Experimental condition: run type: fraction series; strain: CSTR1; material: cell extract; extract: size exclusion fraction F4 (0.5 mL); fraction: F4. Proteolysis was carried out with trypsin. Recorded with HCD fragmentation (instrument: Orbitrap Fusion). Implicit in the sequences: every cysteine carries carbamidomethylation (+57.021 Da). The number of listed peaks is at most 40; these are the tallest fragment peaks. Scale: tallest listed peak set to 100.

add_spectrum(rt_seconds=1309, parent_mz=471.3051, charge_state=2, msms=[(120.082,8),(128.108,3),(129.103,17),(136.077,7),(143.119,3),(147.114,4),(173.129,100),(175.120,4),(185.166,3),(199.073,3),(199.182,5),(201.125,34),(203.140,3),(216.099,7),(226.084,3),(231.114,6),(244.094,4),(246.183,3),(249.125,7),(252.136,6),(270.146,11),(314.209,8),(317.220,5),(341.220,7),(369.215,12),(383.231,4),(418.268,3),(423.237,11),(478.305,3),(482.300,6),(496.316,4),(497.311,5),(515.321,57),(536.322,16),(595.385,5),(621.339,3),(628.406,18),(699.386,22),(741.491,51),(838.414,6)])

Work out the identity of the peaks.
147.114: y1 | 246.183: y2 | 317.220: y3 | 418.268: y4 | 515.321: y5 | 628.406: y6 | 741.491: y7 | 201.125: b2 | 314.209: b3 | 129.103: y1-H2O | 497.311: y5-H2O | 173.129: a2 | 252.136: int PTA-H2O | 270.146: int PTA | 369.215: int PTAV | 383.231: int LPTA

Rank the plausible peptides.
#1 TVLLPTAVK | 99%

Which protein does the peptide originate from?
Small heat shock protein-like protein (hsp, Q1PXG9, Kuenenia stuttgartiensis), residues 105 to 113.

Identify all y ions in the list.
y1, y2, y3, y4, y5, y6 and y7.

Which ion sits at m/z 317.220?
That's y3 at m/z 317.220, in other words the last 3 residues (AVK), charge 1+.